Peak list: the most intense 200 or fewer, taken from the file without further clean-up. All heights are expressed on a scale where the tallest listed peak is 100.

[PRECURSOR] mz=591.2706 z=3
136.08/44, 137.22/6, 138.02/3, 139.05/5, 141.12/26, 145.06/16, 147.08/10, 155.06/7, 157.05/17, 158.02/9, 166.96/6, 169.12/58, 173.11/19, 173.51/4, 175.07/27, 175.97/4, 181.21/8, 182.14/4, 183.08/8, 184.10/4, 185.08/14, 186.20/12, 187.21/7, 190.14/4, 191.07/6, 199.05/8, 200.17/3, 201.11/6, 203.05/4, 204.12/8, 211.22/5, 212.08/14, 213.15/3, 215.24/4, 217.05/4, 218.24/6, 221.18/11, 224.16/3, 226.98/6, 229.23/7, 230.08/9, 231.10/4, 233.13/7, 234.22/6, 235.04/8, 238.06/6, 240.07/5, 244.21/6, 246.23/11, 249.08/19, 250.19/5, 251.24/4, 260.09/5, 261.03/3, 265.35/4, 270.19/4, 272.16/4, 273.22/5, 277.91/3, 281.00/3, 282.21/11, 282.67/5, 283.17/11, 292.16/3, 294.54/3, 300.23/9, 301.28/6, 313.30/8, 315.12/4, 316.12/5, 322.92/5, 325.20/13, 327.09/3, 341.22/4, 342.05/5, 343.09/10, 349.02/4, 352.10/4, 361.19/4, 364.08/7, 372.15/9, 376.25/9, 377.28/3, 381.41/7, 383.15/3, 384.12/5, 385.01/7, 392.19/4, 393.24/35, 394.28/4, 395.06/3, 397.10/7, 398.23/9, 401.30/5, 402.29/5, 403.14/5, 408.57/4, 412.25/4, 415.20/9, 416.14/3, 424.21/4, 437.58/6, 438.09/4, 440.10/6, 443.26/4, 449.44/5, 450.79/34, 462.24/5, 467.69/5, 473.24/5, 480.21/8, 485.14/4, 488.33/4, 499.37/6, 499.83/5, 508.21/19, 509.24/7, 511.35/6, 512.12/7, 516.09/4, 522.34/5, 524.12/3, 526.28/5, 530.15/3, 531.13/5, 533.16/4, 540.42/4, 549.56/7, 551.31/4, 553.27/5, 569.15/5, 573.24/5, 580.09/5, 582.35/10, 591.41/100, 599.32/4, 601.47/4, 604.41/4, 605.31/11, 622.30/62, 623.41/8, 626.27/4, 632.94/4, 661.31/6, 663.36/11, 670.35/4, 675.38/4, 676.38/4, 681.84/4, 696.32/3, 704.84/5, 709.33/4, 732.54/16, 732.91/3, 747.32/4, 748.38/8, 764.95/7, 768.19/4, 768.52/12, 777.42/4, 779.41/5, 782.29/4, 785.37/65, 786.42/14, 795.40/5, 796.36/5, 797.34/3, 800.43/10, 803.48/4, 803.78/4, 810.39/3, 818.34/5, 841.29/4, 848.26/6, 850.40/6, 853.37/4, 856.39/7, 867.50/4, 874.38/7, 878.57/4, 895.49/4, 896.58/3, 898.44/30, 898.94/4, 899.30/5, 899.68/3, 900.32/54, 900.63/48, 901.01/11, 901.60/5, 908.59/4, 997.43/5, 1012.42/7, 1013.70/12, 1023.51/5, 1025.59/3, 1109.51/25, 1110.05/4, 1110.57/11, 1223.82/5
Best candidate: M[Oxidation]TDGKNPNLYNDFAR, 99%
Modified residues: oxidation on M1
Elemental formula: C75H114N22O26S
Monoisotopic mass: 1770.7995 Da
Precursor error: -5.4 ppm
Share of listed intensity explained: 25%
Bond coverage: 11 of 14
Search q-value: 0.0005
Protein match: Acyl-[acyl-carrier-protein] desaturase (AB1Y20_017947, A0AB34JQP6)
Taxon: Prymnesium parvum
Order not fixed by the main ion series: M1-T2, G4-N6
Fragment matches: 136.08: immonium Y | 175.07: y1 | 246.23: y2 | 249.08: b2 | 364.08: b3 | 372.15: b7-NH3++ or b7-H2O++ | 393.24: y3 | 394.28: y3 13C | 403.14: b4-H2O | 508.21: y4 | 509.24: y4 13C | 605.31: y5-NH3 | 622.30: y5 | 623.41: y5 13C | 663.36: b6 | 785.37: y6 | 786.42: y6 13C | 856.39: b8-H2O | 874.38: b8 | 898.44: y7 | 1012.42: y8 | 1109.51: y9

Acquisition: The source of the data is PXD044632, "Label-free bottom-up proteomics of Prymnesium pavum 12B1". The sample was sourced from Prymnesium parvum. Sample details: strain: 12B1; material: lyophilized cell pellet; extract: tryptic peptides (urea/SDS lysate). The protease here was trypsin. MS/MS on Orbitrap Fusion, fragmentation by HCD. The fragment scans are low resolution (about ±0.5 m/z).